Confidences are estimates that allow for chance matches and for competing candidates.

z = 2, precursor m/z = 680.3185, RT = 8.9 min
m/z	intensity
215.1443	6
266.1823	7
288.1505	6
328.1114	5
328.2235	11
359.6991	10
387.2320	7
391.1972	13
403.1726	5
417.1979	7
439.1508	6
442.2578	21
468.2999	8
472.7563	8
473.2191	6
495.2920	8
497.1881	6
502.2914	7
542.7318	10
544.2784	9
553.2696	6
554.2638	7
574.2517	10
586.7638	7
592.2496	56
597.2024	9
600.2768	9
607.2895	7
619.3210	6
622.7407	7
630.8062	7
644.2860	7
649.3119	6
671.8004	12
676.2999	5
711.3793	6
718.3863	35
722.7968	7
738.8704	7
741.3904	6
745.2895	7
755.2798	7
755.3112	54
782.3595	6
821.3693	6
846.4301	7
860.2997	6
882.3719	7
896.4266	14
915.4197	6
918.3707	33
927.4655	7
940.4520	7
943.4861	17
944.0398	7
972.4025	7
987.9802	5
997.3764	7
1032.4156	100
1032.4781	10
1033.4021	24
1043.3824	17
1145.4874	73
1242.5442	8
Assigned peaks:
592.2496: y4
755.3112: y5 +Y
918.3707: y6 +Y
1032.4156: y7 +N
1145.4874: y8 +I
328.2235: b3 +TLI
442.2578: b4 +N
671.8004: precursor-NH3²⁺
391.1972: internal INY
Suggested sequence: TLINYYC(cam)QER
Chance of being right: 0.99
PTMs: carbamidomethylation on C7 | Calculated mass: 1358.6289 Da | Intensity explained: 45% | Protein's organism: Mus musculus | Observed mass: 1358.622 Da | Residues the ladder does not order: T1-L2, C7-R10

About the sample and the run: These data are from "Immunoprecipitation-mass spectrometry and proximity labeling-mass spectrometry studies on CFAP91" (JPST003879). The specimen is from Mus musculus. The study asks which proteins interact with or lie close to the radial spoke 3 protein CFAP91 in mouse testis and sperm. Testis lysates from wild-type mice and from Cfap91 knockout mice rescued with a CFAP91-BioID2-3xFLAG transgene were immunoprecipitated with anti-FLAG. Sperm from the same genotypes were biotin-labelled and streptavidin pull-downs were analysed by LC-MS/MS. Experimental condition: method: nanoLC-MS/MS, timsTOF Pro. Digestion: trypsin.